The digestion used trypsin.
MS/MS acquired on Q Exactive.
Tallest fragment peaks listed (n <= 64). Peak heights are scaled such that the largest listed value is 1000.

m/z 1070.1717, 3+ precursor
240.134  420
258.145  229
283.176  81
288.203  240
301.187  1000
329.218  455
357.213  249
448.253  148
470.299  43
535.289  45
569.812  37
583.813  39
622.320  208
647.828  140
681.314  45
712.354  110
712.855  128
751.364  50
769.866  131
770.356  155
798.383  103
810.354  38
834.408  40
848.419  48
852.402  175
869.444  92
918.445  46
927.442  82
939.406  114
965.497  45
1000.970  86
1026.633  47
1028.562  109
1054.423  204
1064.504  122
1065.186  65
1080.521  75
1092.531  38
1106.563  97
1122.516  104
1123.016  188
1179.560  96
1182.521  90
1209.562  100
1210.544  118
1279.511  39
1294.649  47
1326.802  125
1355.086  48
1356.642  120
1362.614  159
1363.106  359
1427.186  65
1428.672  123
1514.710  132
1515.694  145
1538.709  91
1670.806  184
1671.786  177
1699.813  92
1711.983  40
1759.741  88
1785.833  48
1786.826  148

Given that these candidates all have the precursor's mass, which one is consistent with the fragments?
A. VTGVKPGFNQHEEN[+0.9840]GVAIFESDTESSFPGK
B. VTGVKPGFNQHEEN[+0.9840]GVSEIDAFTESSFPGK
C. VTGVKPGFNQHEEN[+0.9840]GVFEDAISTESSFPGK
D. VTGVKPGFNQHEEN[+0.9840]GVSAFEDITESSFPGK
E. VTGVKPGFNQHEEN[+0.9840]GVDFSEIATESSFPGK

Option D.

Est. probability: 0.99
Explained peaks: 301.187 [y3], 329.218 [a4], 240.134 [b3-18], 1363.106 [y25(2+) 13C], 357.213 [b4], 258.145 [b3], 622.320 [y6], 1123.016 [b21(2+) 13C], 1670.806 [y16], 852.402 [y8], 1362.614 [y25(2+)], 448.253 [y4], 647.828 [b12(2+)], 1514.710 [y14], 769.866 [b14(2+)], 712.855 [b13(2+) 13C], 1064.504 [precursor-17(3+)], 1356.642 [y12], 712.354 [b13(2+)], 1028.562 [b10], 1122.516 [b21(2+)], 798.383 [b15(2+)], 1209.562 [y11], 1538.709 [b14], 283.176 [b6-17(2+)], 1080.521 [y10], 751.364 [y7], 1785.833 [y17], 1294.649 [b12], 918.445 [b18-17(2+)], 535.289 [y5], 965.497 [y9], 681.314 [int. PGFNQH], 834.408 [y8-18]